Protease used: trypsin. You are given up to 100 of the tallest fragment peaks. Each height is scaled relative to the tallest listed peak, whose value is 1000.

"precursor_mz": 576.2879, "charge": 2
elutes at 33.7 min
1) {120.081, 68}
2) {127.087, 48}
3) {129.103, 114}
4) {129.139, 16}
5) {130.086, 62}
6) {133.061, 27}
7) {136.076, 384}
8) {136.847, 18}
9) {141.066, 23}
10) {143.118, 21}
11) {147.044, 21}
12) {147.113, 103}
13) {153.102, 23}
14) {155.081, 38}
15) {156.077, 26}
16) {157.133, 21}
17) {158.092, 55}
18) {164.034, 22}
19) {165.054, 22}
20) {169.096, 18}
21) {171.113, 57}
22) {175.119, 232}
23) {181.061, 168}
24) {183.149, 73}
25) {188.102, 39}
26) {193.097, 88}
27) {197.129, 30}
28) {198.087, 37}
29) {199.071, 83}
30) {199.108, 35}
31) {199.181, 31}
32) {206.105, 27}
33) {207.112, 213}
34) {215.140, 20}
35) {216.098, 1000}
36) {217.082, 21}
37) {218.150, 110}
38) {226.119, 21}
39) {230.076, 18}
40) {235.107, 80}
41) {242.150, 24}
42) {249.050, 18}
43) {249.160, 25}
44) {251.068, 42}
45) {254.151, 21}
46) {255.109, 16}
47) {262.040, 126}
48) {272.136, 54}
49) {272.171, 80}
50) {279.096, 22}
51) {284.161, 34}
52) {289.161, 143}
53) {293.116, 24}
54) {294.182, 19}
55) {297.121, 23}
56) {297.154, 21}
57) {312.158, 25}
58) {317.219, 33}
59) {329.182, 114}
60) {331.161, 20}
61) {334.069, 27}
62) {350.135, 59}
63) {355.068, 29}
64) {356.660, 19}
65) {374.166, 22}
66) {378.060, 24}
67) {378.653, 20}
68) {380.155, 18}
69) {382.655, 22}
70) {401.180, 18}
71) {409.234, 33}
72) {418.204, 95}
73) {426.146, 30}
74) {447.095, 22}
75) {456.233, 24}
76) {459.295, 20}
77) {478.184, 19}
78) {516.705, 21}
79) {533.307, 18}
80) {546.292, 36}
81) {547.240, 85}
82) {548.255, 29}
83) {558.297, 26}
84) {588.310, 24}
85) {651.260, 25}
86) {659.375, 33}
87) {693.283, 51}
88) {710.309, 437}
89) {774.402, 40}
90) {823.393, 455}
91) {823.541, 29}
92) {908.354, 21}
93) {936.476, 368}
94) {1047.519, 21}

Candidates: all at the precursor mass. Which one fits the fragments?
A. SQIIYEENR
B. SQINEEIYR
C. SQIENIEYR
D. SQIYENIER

Pick A, SQIIYEENR. b and y ion matches: 8 for A, 5 for B, 5 for C and 5 for D.

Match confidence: 99%
Assigned peaks:
136.076  immonium Y
158.092  y1-NH3
175.119  y1
188.102  a2
198.087  b2-H2O
199.071  b2-NH3
216.098  b2
242.150  int QI
272.136  y2-NH3
289.161  y2
312.158  b3-NH3
329.182  b3
401.180  y3-NH3
418.204  y3
693.283  y5-NH3
710.309  y5
823.393  y6
936.476  y7